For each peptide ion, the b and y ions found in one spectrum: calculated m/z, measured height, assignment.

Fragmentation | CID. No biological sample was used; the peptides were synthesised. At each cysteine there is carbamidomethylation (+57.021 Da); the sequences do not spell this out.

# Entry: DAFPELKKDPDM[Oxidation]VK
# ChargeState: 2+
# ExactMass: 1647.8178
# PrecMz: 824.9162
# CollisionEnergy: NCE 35
m/z	norm. int.	annotation
605.296	999	y5
1044.536	983	b9
658.350	532	y11^2+
767.403	332	y13^2+
929.509	125	b8
720.323	121	y6
731.884	110	y12^2+
848.418	109	y7
393.217	100	y3
1256.616	90	b11
976.513	79	y8
673.319	76	b6
1315.693	71	y11
751.863	51	b13^2+
1089.597	51	y9
702.329	40	b12^2+
545.302	36	y9^2+
801.414	22	b7
431.193	21	b4
560.235	21	b5
334.140	21	b3
609.824	15	y10^2+
508.244	13	y4
1218.640	13	y10
628.812	11	b11^2+
571.298	11	b10^2+
1141.589	9	b10
1403.651	8	b12
246.181	6	y2
401.211	4	b7^2+
1502.720	2	b13
465.258	2	b8^2+
1462.761	1	y12

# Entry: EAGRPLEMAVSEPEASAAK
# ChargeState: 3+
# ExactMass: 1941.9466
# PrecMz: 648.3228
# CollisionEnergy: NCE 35
m/z	norm. int.	annotation
673.352	999	y7
527.771	704	b10^2+
889.426	496	y9
635.808	320	b12^2+
802.394	210	y8
478.237	190	b9^2+
337.179	166	y7^2+
571.287	153	b11^2+
494.751	102	y10^2+
955.467	87	b9
988.495	73	y10
445.217	54	y9^2+
576.299	54	y6
1054.535	53	b10
863.409	45	b17^2+
784.375	43	b15^2+
447.256	34	y5
1270.610	33	b12
898.928	33	b18^2+
376.219	33	y4
595.790	30	y12^2+
753.389	30	b7
884.429	27	b8
530.269	25	y11^2+
442.718	24	b8^2+
827.891	23	b16^2+
624.346	22	b6
748.856	16	b14^2+
377.198	14	b7^2+
1059.532	13	y11
684.335	13	b13^2+
401.701	13	y8^2+
843.430	13	y16^2+
289.187	12	y3
218.150	11	y2
1141.567	10	b11
765.379	10	y15^2+
907.459	7	y18^2+
511.262	7	b5
414.210	7	b4
660.311	6	y13^2+
716.853	6	y14^2+
258.108	4	b3
201.087	3	b2
1190.572	3	y12
256.135	3	b5^2+
224.132	1	y5^2+

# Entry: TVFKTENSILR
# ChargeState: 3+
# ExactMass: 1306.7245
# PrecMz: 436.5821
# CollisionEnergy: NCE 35
m/z	norm. int.	annotation
554.311	999	y9^2+
201.123	139	b2
201.147	139	y3^2+
603.846	37	y10^2+
288.203	30	y2
175.119	28	y1
401.287	27	y3
416.730	25	y7^2+
480.777	25	y8^2+
488.319	14	y4
410.714	13	b7^2+
301.685	12	y5^2+
602.362	11	y5
454.230	9	b8^2+
366.206	8	y6^2+
289.171	8	b5^2+
348.192	7	b3
832.452	7	y7
567.314	6	b10^2+
577.334	4	b5
706.377	4	b6
476.287	3	b4
907.452	2	b8
820.420	1	b7
238.647	1	b4^2+
731.405	1	y6
1020.536	1	b9
960.547	1	y8
144.605	1	y2^2+

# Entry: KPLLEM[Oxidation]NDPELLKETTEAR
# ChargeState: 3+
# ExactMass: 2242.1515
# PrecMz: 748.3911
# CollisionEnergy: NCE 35
m/z	norm. int.	annotation
643.851	999	y11^2+
957.471	366	b8
706.337	249	y6
834.432	162	y7
999.509	108	b17^2+
705.371	95	b12^2+
1009.509	81	y17^2+
952.967	81	y16^2+
577.294	68	y5
1058.036	66	y18^2+
530.803	65	y9^2+
947.516	61	y8
246.156	57	y2
1409.734	47	b12
896.425	42	y15^2+
831.904	37	y14^2+
1183.566	37	b10
581.366	35	b5
1286.695	31	y11
648.829	28	b11^2+
1296.650	25	b11
476.246	24	y4
417.719	24	y7^2+
1060.600	22	y9
701.365	21	y12^2+
728.401	20	b6
339.239	20	b3
452.323	15	b4
884.464	14	b15^2+
474.261	13	y8^2+
592.287	13	b10^2+
595.325	10	y10^2+
226.155	10	b2
842.444	10	b7
375.199	7	y3
758.386	6	y13^2+
934.987	6	b16^2+
1189.642	6	y10
527.766	6	b9^2+
1054.524	6	b9
1035.027	5	b18^2+
769.418	4	b13^2+
479.239	3	b8^2+
1537.829	1	b13
289.151	1	y5^2+
1401.722	1	y12

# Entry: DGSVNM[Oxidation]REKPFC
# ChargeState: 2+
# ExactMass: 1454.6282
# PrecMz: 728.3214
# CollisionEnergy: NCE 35
m/z	norm. int.	annotation
670.808	999	y11^2+
1033.473	865	b9
423.170	640	y3
639.301	450	b11^2+
905.378	154	b8
551.265	151	y4
326.117	96	y2
549.247	96	y8^2+
1097.487	87	y8
642.297	86	y10^2+
598.781	71	y9^2+
565.767	67	b10^2+
680.307	60	y5
517.240	57	b9^2+
836.408	50	y6
776.336	36	b7
983.444	35	y7
1277.594	21	b11
260.088	16	b3
359.156	14	b4
620.234	13	b6
492.225	10	y7^2+
473.199	9	b5
1196.555	8	y9
1130.526	5	b10
453.193	4	b8^2+
1340.609	1	y11

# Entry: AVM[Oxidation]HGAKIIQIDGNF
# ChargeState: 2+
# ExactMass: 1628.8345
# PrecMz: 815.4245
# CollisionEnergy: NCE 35
m/z	norm. int.	annotation
732.885	999	b14^2+
647.353	697	b12^2+
937.529	560	b9
806.404	508	y7
1178.671	316	b11
693.320	285	y6
730.372	206	y13^2+
1065.587	197	b10
711.361	171	b7
1175.642	161	y11
589.839	160	b11^2+
565.262	143	y5
583.266	134	b6
452.178	105	y4
919.488	97	y8
779.906	97	y14^2+
1293.698	79	b12
512.229	68	b5
533.297	66	b10^2+
524.295	55	y9^2+
1312.701	54	y12
824.445	54	b8
337.151	51	y3
1047.583	47	y9
656.854	42	y12^2+
455.207	37	b4
1118.620	37	y10
559.814	27	y10^2+
469.268	15	b9^2+
588.325	13	y11^2+
280.129	12	y2
318.148	11	b3

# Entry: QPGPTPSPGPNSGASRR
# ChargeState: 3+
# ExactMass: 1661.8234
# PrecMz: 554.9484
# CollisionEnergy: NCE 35
m/z	norm. int.	annotation
591.802	999	y12^2+
543.276	590	y11^2+
719.363	151	y15^2+
422.723	96	y8^2+
499.760	93	y10^2+
546.311	45	y5
642.326	17	y13^2+
747.386	12	y7
418.252	9	y3
690.853	9	y14^2+
481.241	9	b5
451.234	5	y9^2+
489.289	4	y4
633.343	2	y6
226.119	2	b2
175.119	2	y1
317.175	2	y6^2+
744.863	2	b16^2+
762.378	2	b8
665.325	1	b7
283.140	1	b3
331.220	1	y2
844.438	1	y8
245.148	1	y4^2+
166.114	1	y2^2+
819.400	1	b9
916.452	1	b10
1117.527	1	b12

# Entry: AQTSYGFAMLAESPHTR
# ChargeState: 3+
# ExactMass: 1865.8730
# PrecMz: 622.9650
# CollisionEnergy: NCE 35
m/z	norm. int.	annotation
834.396	999	y15^2+
783.872	258	y14^2+
658.824	115	y12^2+
740.356	111	y13^2+
826.373	59	b8
510.278	57	y4
200.103	53	b2
597.310	52	y5
551.246	42	b5
797.390	37	y7
726.353	30	y6
556.779	26	y10^2+
301.151	19	b3
399.199	15	y7^2+
796.364	10	b15^2+
455.741	9	y8^2+
910.474	9	y8
521.261	8	y9^2+
299.159	8	y5^2+
413.226	6	y3
1041.515	5	y9
363.680	5	y6^2+
630.314	5	y11^2+
388.183	5	b4
755.336	5	b7
276.167	5	y2
957.413	3	b9
255.643	3	y4^2+
846.888	3	b16^2+
898.425	3	y16^2+
1141.535	2	b11
207.116	2	y3^2+
1112.552	2	y10
1070.498	2	b10
1270.577	1	b12
1316.642	1	y12
175.119	1	y1
1357.609	1	b13
1259.620	1	y11

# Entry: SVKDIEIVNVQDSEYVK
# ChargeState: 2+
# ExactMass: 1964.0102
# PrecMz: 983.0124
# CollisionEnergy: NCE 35
m/z	norm. int.	annotation
1081.516	999	y9
1180.584	757	y10
889.962	620	y15^2+
1422.711	460	y12
1293.668	447	y11
884.509	440	b8
967.473	319	y8
868.405	316	y7
625.319	301	y5
1340.706	288	b12
785.440	260	b7
740.346	227	y6
1650.822	218	y14
939.496	213	y16^2+
672.356	202	b6
543.314	194	b5
1097.620	126	b10
1535.795	118	y13
409.245	108	y3
430.230	89	b4
1818.912	87	b16
998.552	85	b9
1225.679	74	b11
909.960	70	b16^2+
538.287	67	y4
647.338	58	y11^2+
768.401	56	y13^2+
714.372	53	b13^2+
1556.780	53	b14
613.343	34	b11^2+
1719.844	27	b15
541.262	25	y9^2+
442.758	19	b8^2+
1427.738	19	b13
484.240	16	y8^2+
549.314	15	b10^2+
315.203	6	b3

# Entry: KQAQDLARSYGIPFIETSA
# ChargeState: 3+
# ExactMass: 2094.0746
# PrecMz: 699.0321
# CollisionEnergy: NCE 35
m/z	norm. int.	annotation
666.357	999	b12^2+
844.960	386	b15^2+
909.481	355	b16^2+
764.383	308	y7
960.005	241	b17^2+
667.330	196	y6
788.418	131	b14^2+
670.846	42	y12^2+
609.815	37	b11^2+
581.304	36	b10^2+
407.177	36	y4
714.883	21	b13^2+
1003.521	20	b18^2+
520.261	19	y5
278.135	19	y3
571.283	17	b5
456.257	15	b4
911.506	14	b8
934.488	13	y9
1161.601	11	b10
684.367	10	b6
499.773	9	b9^2+
998.538	7	b9
1184.583	6	y11
983.997	5	y18^2+
919.968	4	y17^2+
755.405	3	b7
762.906	3	y14^2+
328.198	3	b3
1097.551	2	y10
1331.707	2	b12
877.467	2	y8
884.449	1	y16^2+
378.206	1	b7^2+
257.161	1	b2
1218.623	1	b11
286.145	1	b5^2+

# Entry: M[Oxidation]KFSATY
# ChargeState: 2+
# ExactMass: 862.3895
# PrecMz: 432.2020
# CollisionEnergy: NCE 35
m/z	norm. int.	annotation
682.323	999	b6
423.206	825	b3
182.081	530	y1
581.275	262	b5
283.129	233	y2
341.665	99	b6^2+
588.266	76	y5
354.166	63	y3
276.138	63	b2
510.238	37	b4
716.361	14	y6
441.198	6	y4
291.141	3	b5^2+

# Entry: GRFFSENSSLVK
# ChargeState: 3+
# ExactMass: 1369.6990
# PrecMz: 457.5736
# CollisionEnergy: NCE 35
m/z	norm. int.	annotation
446.297	999	y4
647.372	345	y6
362.674	269	b6^2+
533.329	153	y5
595.299	141	b5
612.804	138	b11^2+
324.190	125	y6^2+
419.696	115	b7^2+
508.267	95	b4
724.341	84	b6
298.153	80	b5^2+
388.711	56	y7^2+
147.113	42	y1
432.227	35	y8^2+
463.212	35	b8^2+
776.415	34	y7
246.181	30	y2
359.265	29	y3
563.270	29	b10^2+
267.168	18	y5^2+
361.198	16	b3
506.728	15	b9^2+
579.295	15	y10^2+
863.447	8	y8
838.384	7	b7
214.130	7	b2
223.652	3	y4^2+
254.637	3	b4^2+
657.346	3	y11^2+
1125.532	3	b10
505.761	2	y9^2+
925.416	1	b8
181.103	1	b3^2+
1012.448	1	b9
180.136	1	y3^2+

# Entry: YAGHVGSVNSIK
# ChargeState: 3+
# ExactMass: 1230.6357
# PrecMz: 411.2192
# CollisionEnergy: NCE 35
m/z	norm. int.	annotation
704.394	999	y7
235.108	750	b2
461.272	643	y4
429.188	566	b4
147.113	362	y1
803.462	350	y8
647.372	324	y6
470.764	274	y9^2+
560.340	207	y5
347.229	142	y3
499.275	140	y10^2+
293.143	112	b6^2+
486.730	80	b10^2+
672.310	79	b7
443.214	71	b9^2+
386.193	63	b8^2+
324.190	47	y6^2+
130.602	43	y2^2+
585.278	42	b6
543.272	40	b11^2+
352.701	40	y7^2+
260.197	39	y2
528.257	39	b5
336.659	33	b7^2+
972.453	30	b10
771.378	27	b8
292.129	15	b3
885.421	8	b9
174.118	7	y3^2+
940.521	2	y9